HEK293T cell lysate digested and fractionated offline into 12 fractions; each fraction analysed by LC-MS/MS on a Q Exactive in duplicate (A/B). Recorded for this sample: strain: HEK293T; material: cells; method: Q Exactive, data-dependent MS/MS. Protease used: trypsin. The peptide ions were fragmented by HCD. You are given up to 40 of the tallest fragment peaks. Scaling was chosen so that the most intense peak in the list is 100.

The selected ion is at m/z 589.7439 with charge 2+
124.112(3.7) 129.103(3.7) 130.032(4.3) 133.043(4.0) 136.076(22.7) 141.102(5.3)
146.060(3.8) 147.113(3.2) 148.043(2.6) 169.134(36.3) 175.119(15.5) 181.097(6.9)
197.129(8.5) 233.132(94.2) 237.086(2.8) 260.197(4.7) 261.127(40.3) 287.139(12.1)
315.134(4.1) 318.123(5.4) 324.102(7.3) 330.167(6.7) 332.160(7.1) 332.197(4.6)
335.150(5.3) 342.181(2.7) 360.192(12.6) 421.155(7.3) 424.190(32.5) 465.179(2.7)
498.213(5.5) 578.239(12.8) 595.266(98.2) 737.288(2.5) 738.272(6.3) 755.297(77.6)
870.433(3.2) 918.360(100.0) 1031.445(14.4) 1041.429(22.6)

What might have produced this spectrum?
M(ox)LYC(cam)PYC(cam)R
Est. probability: 99%
Not ruled out: n/a

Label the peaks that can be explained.
- immonium C(cam), 133.043
- immonium Y, 136.076
- y1, 175.119
- b2-CH4SO, 197.129
- a2, 233.132
- b2, 261.127
- y2-NH3, 318.123
- internal YC(cam), 324.102
- y2, 335.150
- b3-CH4SO, 360.192
- internal YC(cam)P, 421.155
- b3, 424.190
- y3, 498.213
- y4-NH3, 578.239
- y4, 595.266
- y5-NH3, 738.272
- y5, 755.297
- y6, 918.360
- y7, 1031.445

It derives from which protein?
Glypican-6 (GPC6, Q9Y625), residues 251 to 258.

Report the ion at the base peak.
You are looking at y6 at m/z 918.360, which corresponds to the last 6 residues (YCPYCR), charge 1+.

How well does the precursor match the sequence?
The mass error is +1.2 ppm, as the calculated m/z is 589.7432.